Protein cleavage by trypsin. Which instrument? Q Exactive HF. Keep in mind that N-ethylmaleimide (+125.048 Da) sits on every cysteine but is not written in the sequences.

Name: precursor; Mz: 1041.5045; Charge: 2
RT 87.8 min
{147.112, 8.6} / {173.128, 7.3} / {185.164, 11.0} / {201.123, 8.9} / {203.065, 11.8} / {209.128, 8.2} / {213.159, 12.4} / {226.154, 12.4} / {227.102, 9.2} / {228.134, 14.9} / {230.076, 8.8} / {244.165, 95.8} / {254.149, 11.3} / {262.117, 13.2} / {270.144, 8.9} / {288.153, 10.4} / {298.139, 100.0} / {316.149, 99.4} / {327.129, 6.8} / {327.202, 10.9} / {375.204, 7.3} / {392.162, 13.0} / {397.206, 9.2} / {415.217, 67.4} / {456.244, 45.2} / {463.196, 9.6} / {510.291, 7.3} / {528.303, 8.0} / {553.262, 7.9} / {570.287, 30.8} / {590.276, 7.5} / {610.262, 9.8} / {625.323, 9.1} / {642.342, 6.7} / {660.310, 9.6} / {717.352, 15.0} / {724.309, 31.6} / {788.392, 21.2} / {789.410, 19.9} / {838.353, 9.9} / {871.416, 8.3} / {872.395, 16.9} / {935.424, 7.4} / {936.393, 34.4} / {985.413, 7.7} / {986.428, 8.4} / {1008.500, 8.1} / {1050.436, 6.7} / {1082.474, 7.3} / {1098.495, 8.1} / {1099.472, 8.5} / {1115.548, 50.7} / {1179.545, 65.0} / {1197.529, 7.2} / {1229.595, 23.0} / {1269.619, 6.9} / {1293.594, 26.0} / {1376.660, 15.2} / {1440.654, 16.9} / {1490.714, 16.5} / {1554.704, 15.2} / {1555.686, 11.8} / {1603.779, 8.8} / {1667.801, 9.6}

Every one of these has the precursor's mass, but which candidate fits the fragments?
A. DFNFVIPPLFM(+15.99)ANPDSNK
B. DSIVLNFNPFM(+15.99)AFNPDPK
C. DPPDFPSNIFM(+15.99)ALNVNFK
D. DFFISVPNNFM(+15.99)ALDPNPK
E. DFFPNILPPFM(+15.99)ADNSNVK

Best fit: B
Counting the matched b and y ions gives 1 for A, 18 for B, 1 for C, 3 for D and 2 for E.

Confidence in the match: 99%
Ion assignments: y1 at 147.112, SI-CO internal at 173.128, IV-CO internal at 185.164, SI internal at 201.123, b2 at 203.065, IV internal at 213.159, y2-H2O at 226.154, LN internal at 228.134, y2 at 244.165, NF internal at 262.117, a3 at 288.153, b3-H2O at 298.139, b3 at 316.149, NPD internal at 327.129, VLN internal at 327.202, LNF internal at 375.204, PFM(+15.99) internal at 392.162, b4-H2O at 397.206, b4 at 415.217, y4 at 456.244, PFM(+15.99)A internal at 463.196, b5-H2O at 510.291, b5 at 528.303, y5-NH3 at 553.262, y5 at 570.287, y10^2 at 590.276, b6-NH3 at 625.323, b6 at 642.342, y6 at 717.352, PFM(+15.99)AFN internal at 724.309, y7 at 788.392, b7 at 789.410, y8 at 935.424, y10-CH4SO at 1115.548, y10 at 1179.545, y11-CH4SO at 1229.595, y11 at 1293.594, y12-CH4SO at 1376.660, y12 at 1440.654, y13 at 1554.704, y14-CH4SO at 1603.779